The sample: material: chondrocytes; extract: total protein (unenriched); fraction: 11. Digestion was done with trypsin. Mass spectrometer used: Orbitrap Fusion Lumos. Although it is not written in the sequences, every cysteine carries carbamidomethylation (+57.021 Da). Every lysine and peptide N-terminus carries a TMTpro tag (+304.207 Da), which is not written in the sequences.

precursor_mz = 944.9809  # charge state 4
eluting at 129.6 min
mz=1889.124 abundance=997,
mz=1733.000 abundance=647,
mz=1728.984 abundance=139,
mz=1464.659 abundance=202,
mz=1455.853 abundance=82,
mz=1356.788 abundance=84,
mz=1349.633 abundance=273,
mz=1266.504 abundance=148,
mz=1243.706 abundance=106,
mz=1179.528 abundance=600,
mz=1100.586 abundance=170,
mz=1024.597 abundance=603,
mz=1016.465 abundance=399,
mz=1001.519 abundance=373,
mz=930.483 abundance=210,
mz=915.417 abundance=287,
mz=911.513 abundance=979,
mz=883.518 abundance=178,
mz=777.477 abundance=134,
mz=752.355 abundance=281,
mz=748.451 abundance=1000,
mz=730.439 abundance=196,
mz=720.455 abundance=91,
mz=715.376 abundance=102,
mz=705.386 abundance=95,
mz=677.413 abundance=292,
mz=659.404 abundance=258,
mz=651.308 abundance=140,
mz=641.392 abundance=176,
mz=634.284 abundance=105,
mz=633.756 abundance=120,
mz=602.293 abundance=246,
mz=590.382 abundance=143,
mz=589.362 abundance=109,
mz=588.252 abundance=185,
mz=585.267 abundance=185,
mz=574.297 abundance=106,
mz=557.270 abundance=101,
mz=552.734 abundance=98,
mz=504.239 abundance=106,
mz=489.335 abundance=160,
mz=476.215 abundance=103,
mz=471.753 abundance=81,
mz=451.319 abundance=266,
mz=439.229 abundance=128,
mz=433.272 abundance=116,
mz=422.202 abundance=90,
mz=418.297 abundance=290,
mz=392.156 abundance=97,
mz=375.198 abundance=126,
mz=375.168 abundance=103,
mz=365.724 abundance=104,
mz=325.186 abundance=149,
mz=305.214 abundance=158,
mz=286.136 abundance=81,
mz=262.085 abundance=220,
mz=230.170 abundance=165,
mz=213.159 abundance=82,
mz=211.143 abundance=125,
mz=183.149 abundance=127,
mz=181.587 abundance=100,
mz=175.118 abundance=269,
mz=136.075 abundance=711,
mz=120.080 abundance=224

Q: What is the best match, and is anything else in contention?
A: IATSAYIPLNNYLVFNDVDGLYTYTFEAER - high, 99%

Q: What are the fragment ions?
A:
- 175.118: y1 +R
- 375.198: y3 +AE
- 504.239: y4 +E
- 651.308: y5 +F
- 752.355: y6 +T
- 915.417: y7 +Y
- 1016.465: y8 +T
- 1179.528: y9 +Y
- 1349.633: y11 +GL
- 1464.659: y12 +D
- 418.297: b1 +I
- 489.335: b2 +A
- 590.382: b3 +T
- 677.413: b4 +S
- 748.451: b5 +A
- 911.513: b6 +Y
- 1024.597: b7 +I
- 634.284: y5-NH3
- 659.404: b4-H2O
- 730.439: b5-H2O
- 720.455: a5
- 883.518: a6
- 183.149: IP-CO internal
- 211.143: IP internal
- 213.159: LV internal
- 325.186: PLN internal
- 392.156: NNY internal
- 439.229: PLNN internal
- 476.215: VFND internal
- 602.293: PLNNY internal
- 715.376: PLNNYL internal
- 120.080: imm F
- 136.075: imm Y
- 305.214: whole tag

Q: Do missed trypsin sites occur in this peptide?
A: No site was missed.

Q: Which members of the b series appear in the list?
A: b1, b2, b3, b4, b5, b6 and b7.

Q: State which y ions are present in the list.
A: y1, y3, y4, y5, y6, y7, y8, y9, y11 and y12.

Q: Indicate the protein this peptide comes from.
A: NEDD8-activating enzyme E1 catalytic subunit (Uba3, Q8C878), residues 331 to 360.